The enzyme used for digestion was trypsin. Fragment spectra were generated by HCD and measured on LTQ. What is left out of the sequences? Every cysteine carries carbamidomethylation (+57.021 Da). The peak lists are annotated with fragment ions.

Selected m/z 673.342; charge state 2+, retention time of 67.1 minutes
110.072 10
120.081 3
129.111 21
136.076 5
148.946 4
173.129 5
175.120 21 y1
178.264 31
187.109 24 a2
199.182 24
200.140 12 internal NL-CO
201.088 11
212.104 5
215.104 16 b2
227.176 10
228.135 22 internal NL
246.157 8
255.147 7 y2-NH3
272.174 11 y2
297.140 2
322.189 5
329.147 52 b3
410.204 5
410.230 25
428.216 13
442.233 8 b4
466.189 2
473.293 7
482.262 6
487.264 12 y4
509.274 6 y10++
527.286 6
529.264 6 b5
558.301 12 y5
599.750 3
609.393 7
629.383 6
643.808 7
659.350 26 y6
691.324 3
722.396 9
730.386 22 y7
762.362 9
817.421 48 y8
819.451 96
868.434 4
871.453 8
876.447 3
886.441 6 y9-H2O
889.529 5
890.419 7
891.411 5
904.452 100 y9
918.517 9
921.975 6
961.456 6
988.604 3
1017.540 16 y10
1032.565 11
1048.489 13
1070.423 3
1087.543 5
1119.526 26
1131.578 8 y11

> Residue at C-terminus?
Arginine, written R.

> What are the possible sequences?
DVNLSSATASQPR
Est. probability: 0.99

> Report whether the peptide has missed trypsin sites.
There are none.

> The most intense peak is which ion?
The annotation at m/z 904.452 is y9, which stands for the last 9 residues (SSATASQPR), charge 1+.